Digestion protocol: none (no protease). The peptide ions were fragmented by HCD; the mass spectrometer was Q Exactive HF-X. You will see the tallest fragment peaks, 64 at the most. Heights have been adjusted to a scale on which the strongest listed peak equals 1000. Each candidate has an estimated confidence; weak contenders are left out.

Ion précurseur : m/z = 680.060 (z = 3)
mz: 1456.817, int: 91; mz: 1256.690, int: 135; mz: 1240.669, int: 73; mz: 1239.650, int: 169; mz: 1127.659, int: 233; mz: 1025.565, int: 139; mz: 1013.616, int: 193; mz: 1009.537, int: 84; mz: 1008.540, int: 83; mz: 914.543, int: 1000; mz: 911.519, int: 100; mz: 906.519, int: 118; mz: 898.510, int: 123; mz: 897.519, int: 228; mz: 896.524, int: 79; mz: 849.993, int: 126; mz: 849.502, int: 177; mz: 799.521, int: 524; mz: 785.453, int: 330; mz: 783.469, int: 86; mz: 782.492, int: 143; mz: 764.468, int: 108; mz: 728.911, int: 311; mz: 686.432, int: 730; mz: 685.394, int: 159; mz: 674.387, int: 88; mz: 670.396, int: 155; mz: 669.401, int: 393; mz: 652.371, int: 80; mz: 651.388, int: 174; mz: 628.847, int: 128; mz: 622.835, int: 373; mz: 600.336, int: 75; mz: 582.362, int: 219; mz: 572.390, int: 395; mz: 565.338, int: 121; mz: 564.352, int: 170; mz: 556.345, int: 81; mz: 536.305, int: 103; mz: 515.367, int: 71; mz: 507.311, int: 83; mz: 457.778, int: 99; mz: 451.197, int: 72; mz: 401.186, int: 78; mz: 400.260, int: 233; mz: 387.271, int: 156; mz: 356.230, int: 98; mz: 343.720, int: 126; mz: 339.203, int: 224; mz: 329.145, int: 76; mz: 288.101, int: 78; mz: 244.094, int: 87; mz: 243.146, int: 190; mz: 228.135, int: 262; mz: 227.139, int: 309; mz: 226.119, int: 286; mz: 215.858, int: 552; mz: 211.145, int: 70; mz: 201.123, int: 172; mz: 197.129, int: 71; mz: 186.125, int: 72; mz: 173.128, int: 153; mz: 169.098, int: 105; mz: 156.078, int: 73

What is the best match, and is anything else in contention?
(ac)-ALNKLSIENVDLNGKRVL
Certainty: almost certain

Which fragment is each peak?
914.54 y8; 686.43 y6; 799.52 y7; 572.39 y5; 669.40 b6; 785.45 y14^2+; 728.91 y13^2+; 227.14 b2; 228.14 internal LN; 400.26 y7^2+; 1127.66 y10; 897.52 y8-NH3; 582.36 b5; 1013.62 y9; 243.15 internal NK; 849.50 y15^2+; 651.39 b6-H2O; 201.12 internal LS; 564.35 b5-H2O; 1239.65 b11; 685.39 y12^2+; 387.27 y3; 173.13 internal LS-CO; 1025.57 b9; 1256.69 y11; 628.85 y11^2+; 343.72 y6^2+; 565.34 b5-NH3; 906.52 y16^2+; 764.47 b7-H2O; 911.52 b8; 457.78 y8^2+; 356.23 internal LNK; 1456.82 y13; 674.39 prec-NH3^3+; 244.09 internal EN; 1009.54 b9-NH3 iso1; 507.31 y9^2+; 1008.54 b9-NH3; 652.37 b6-NH3; 896.52 y8-H2O; 329.15 internal NVD; 186.13 internal GK; 515.37 y4

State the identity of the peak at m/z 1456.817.
Peak at m/z 1456.817, assigned y13: the last 13 residues (SIENVDLNGKRVL), charge 1+.